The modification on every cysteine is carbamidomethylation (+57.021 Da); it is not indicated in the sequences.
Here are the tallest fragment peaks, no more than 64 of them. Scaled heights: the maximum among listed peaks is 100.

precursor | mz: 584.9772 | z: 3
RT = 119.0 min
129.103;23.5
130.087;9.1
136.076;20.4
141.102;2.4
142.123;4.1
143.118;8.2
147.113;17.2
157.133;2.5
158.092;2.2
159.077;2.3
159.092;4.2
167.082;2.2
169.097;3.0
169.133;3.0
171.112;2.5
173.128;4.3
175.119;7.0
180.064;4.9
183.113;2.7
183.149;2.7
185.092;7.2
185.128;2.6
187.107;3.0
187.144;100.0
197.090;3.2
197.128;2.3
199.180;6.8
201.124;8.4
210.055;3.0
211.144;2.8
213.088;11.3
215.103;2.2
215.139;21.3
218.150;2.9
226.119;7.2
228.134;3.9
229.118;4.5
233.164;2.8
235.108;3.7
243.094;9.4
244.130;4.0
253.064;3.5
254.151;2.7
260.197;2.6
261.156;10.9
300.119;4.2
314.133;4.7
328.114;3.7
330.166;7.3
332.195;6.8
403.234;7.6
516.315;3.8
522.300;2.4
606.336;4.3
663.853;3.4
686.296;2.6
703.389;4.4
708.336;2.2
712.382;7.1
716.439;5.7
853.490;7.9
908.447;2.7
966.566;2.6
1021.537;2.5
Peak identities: {"129.103": "y1-H2O", "130.087": "y1-NH3", "147.113": "y1", "157.133": "internal AL-CO", "159.077": "internal SA", "173.128": "internal SL-CO", "183.113": "internal SL-H2O", "185.092": "internal DP-CO", "185.128": "internal AL", "187.144": "a2", "197.128": "b2-H2O", "201.124": "internal SL", "213.088": "internal DP", "215.139": "b2", "229.118": "internal LD", "244.130": "y2-NH3", "261.156": "y2", "300.119": "internal PDS", "328.114": "internal DPD", "330.166": "b3", "332.195": "y3", "403.234": "y4", "516.315": "y5", "606.336": "y12++", "663.853": "y13++", "712.382": "y14++", "716.439": "y7", "853.490": "y8", "966.566": "y9"}
Top candidate: TLDPDSSALHSLLAANK
Confidence: almost certain, 99%
PTMs: none | Formula: C75H125N21O27 | Mass error: +2.5 ppm | Matched intensity: 67% | From protein: C2H2-type domain-containing protein (CELE_T20F7.1, O02169) | Position in protein: 163-179 | Organism: Caenorhabditis elegans

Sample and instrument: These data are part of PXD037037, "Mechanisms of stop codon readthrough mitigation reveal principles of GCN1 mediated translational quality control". The study's record names Caenorhabditis elegans and Homo sapiens. Enzymatic digestion was performed using trypsin. Tandem mass spectra were obtained on Q Exactive HF by means of HCD fragmentation.